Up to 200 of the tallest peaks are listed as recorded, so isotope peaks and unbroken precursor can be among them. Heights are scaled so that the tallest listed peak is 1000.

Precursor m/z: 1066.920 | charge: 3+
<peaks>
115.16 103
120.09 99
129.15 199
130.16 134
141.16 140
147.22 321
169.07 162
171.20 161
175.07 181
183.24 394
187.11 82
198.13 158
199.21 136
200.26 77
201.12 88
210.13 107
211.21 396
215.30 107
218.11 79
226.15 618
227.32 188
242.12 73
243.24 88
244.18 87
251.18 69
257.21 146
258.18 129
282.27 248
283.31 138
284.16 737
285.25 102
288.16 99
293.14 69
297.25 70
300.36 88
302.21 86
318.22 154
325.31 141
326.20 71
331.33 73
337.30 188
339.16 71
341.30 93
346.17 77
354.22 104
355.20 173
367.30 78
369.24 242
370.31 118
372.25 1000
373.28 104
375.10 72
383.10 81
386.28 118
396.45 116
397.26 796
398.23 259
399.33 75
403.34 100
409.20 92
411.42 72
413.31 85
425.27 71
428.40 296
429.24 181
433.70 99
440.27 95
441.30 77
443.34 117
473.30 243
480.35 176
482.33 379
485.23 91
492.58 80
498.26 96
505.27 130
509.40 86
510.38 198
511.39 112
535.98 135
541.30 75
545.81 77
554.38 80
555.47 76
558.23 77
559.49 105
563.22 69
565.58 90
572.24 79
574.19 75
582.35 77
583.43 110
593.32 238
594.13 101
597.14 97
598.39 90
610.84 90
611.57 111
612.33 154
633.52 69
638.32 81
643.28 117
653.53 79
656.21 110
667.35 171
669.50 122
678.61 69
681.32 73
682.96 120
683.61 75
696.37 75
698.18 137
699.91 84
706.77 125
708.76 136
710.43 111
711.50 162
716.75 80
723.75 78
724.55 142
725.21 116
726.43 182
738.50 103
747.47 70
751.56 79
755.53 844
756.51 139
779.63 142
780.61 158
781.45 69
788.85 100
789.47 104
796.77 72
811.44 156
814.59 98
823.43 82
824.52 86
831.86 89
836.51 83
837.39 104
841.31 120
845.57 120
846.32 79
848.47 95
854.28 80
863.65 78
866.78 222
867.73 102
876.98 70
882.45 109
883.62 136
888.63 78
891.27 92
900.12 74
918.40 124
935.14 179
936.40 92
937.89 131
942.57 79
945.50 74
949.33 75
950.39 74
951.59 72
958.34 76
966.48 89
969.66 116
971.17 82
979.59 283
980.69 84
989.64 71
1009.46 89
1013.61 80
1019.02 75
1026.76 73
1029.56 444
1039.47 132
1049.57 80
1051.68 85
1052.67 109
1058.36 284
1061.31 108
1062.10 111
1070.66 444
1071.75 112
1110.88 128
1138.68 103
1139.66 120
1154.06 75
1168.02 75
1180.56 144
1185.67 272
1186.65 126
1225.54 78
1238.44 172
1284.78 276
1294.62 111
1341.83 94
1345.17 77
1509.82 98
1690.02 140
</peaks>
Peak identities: y3+ (372.25), y14++ (755.53), b4+ (397.26), y29+++ (1029.56), y10+ (1070.66), b2+ (211.21), a2+ (183.24), a5+ (482.33), y1+ (147.22), b9+ (979.59), y12+ (1284.78), y11+ (1185.67), b4+ isotope (398.23), b3+ (282.27), y4+ (473.30), a4+ (369.24), y1-H2O+ (129.15), b5+ (510.38), y7+ (726.43), y23++ (1238.44), y2-H2O+ (257.21), b7+ (724.55), b16+ (1690.02), y21++ (1110.88), y11+ isotope (1186.65), b16++ (845.57), y9+ (969.66), y10+ isotope (1071.75), y20++ (1062.10), a6+ (583.43), y10-H2O+ (1052.67), y3+ isotope (373.28), y14+ (1509.82), b9+ isotope (980.69), y5-H2O+ (554.38), b18++ (958.34), y16++ (876.98)
Match: LPADITLVRPGSLLNEPQVDTSRPGVTPQK [firm, 99%]
Formula: C140H236N40O45 | Theoretical neutral mass: 3197.7408 Da | Bonds covered: 18 of 29 | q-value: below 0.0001 | Precursor neutral mass: 3197.738 Da

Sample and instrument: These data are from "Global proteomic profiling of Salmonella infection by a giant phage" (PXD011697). The digest was prepared with trypsin. Acquisition was done on Orbitrap Fusion Lumos. Fragment masses are of low resolution, good to about 0.5 m/z.